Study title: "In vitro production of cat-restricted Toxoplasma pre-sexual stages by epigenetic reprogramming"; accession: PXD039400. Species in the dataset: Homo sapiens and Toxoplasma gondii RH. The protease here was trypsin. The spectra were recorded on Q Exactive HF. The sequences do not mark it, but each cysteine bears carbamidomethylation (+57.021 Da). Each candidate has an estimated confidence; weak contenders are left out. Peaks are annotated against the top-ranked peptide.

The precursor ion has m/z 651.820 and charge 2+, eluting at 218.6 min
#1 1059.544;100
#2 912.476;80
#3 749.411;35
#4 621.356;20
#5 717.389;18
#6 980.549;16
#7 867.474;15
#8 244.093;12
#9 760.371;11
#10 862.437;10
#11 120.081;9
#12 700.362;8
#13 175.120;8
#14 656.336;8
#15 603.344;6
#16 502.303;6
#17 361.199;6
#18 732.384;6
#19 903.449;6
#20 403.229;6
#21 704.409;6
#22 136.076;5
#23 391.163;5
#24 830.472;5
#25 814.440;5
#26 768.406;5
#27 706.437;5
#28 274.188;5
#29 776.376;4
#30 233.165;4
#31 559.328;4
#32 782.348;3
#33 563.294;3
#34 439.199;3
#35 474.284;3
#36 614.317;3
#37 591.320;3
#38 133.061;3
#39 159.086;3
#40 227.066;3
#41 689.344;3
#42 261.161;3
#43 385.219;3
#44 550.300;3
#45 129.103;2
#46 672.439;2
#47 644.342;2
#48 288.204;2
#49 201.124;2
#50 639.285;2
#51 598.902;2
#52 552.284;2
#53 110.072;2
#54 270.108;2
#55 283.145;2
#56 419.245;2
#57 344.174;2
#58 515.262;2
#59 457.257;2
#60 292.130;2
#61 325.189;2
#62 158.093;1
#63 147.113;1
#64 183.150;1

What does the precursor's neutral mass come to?
In daltons, 1301.625, from (m/z − 1.00728) × 2.

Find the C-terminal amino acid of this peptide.
That is arginine (R).

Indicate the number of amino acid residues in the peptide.
9 amino acid residues.

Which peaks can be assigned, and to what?
y1 = 175.120, y2 = 361.199, y3 = 474.284, y4 = 621.356, y5 = 749.411, y6 = 912.476, y7 = 1059.544, b2 = 244.093, b3 = 391.163, y1-NH3 = 158.093, y2-NH3 = 344.174, y3-NH3 = 457.257, y4-H2O = 603.344, y5-NH3 = 732.384, b2-NH3 = 227.066, internal FL-CO = 233.165, internal FL = 261.161, internal YQ = 292.130, internal QFY = 439.199, internal YQFL = 552.284, Imm-F = 120.081, Imm-Y = 136.076

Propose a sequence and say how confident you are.
DQFYQFLWR
Assignment confidence: 99%

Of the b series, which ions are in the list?
b2 and b3.

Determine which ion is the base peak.
You are looking at y7 at m/z 1059.544, which corresponds to the last 7 residues (FYQFLWR), charge 1+.